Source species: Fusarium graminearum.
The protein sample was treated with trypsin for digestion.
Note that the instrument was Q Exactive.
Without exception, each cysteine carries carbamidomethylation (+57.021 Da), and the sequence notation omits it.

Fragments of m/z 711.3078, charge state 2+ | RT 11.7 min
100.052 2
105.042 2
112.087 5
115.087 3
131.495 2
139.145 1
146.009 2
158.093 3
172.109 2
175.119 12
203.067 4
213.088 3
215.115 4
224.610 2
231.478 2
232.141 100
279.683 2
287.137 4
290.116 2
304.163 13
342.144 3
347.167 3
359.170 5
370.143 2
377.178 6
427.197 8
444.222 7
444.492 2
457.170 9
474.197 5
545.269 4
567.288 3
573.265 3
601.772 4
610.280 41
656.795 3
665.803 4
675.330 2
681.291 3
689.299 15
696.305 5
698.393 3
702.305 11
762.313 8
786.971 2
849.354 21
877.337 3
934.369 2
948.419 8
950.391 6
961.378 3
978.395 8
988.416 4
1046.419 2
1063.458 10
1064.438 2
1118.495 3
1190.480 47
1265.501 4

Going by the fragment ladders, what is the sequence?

Charge 2+ and m/z 711.3078 put the neutral mass of the precursor at 1420.601 Da.

y ladder as read from the C-terminus, with water plus a proton (19.018) as the base:
y1 175.119: +156.101 = R
y2 232.141: +57.022 = G
y3 347.167: +115.026 = D
y4 444.222: +97.055 = P
y5 545.269: +101.047 = T
y? 849.354: +304.085 = an unresolved gap
y? 948.419: +99.065 = V
y? 1063.458: +115.039 = D
Beyond the last y ion, up to the whole peptide (MH+): 358.15 = an unresolved gap

b ions read from the N-terminal end; the starting point is a proton (1.007):
b2 203.067: +202.060 = possibly A + M, or D + S (order not shown)
b3 359.170: +156.103 = R
b4 474.197: +115.027 = D
b5 573.265: +99.068 = V
b? 978.395: +405.130 = an unresolved gap
b? 1190.480: +212.085 = possibly D + P (order not shown)
From the final b ion to the full peptide (MH+, water subtracted): 213.12 = possibly G + R, or N + V (order not shown)

From these steps alone: [202.060]RDV[304.085]TPDGR.

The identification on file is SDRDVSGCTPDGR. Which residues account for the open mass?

- SD: calculated 202.059, observed 202.060
- SGC[Carbamidomethyl]: calculated 304.084, observed 304.085
Its calculated mass is 1420.600 Da, and the precursor gives 1420.601.

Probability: 99%
Ion assignments: [(112.087, "imm R-NH3"), (158.093, "y_1-NH3"), (175.119, "y_1"), (203.067, "b_2"), (213.088, "internal PD"), (215.115, "y_2-NH3"), (232.141, "y_2"), (342.144, "b_3-NH3"), (347.167, "y_3"), (359.170, "b_3"), (427.197, "y_4-NH3"), (444.222, "y_4"), (457.170, "b_4-NH3"), (474.197, "b_4"), (545.269, "y_5"), (573.265, "b_5"), (601.772, "y_11-NH3²⁺"), (610.280, "y_11²⁺"), (702.305, "parent-H2O²⁺"), (849.354, "y_8"), (948.419, "y_9"), (961.378, "b_9-NH3"), (978.395, "b_9"), (1046.419, "y_10-NH3"), (1063.458, "y_10"), (1190.480, "b_11")]